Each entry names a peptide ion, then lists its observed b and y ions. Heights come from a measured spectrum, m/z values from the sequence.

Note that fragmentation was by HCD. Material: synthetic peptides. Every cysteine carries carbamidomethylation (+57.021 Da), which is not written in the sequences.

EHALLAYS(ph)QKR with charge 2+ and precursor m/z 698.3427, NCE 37
175.119 (24) [y(1)]
267.109 (100) [b(2)]
303.214 (6) [y(2)]
338.146 (89) [b(3)]
431.272 (9) [y(3)]
451.230 (20) [b(4)]
564.314 (8) [b(5)]
598.271 (1) [y(4)]
635.351 (2) [b(6)]
832.371 (4) [y(6)]
945.455 (3) [y(7)]
1058.539 (3) [y(8)]
1129.577 (3) [y(9)]

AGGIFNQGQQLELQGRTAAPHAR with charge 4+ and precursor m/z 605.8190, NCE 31
129.066 (8) [b(2)]
175.119 (8) [y(1)]
186.087 (16) [b(3)]
240.638 (5) [y(4)^2]
276.156 (1) [y(5)^2]
299.171 (17) [b(4)]
446.240 (8) [b(5)]
468.760 (16) [y(9)^2]
473.932 (2) [y(13)^3]
480.268 (11) [y(4)]
532.789 (22) [y(10)^2]
551.305 (4) [y(5)]
560.283 (6) [b(6)]
578.312 (4) [y(16)^3]
589.331 (57) [y(11)^2]
620.998 (3) [y(17)^3]
622.342 (2) [y(6)]
653.852 (100) [y(12)^2]
659.012 (4) [y(18)^3]
688.341 (3) [b(7)]
708.035 (2) [y(19)^3]
710.394 (79) [y(13)^2]
723.390 (5) [y(7)]
774.424 (67) [y(14)^2]
838.453 (17) [y(15)^2]
849.440 (2) [b(16)^2]
866.964 (49) [y(16)^2]
873.421 (8) [b(9)]
930.993 (10) [y(17)^2]
988.014 (2) [y(18)^2]
1001.480 (5) [b(10)]

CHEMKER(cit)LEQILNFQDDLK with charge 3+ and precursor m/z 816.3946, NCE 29
147.113 (11) [y(1)]
260.197 (23) [y(2)]
298.097 (39) [b(2)]
375.224 (11) [y(3)]
383.193 (2) [y(6)^2]
408.162 (2) [b(6)^2]
427.139 (18) [b(3)]
486.705 (2) [b(7)^2]
490.251 (13) [y(4)]
496.756 (2) [y(8)^2]
543.247 (3) [b(8)^2]
558.180 (8) [b(4)]
607.768 (18) [b(9)^2]
618.309 (15) [y(5)]
671.798 (32) [b(10)^2]
686.275 (3) [b(5)]
728.340 (20) [b(11)^2]
765.378 (26) [y(6)]
784.882 (6) [b(12)^2]
815.317 (3) [b(6)]
841.903 (6) [b(13)^2]
879.421 (75) [y(7)]
992.505 (100) [y(8)]
1075.544 (6) [y(17)^2]
1085.487 (6) [b(8)]
1094.494 (2) [b(17)^2]
1105.589 (33) [y(9)]
1214.529 (2) [b(9)]
1233.647 (20) [y(10)]
1362.690 (15) [y(11)]
1475.774 (7) [y(12)]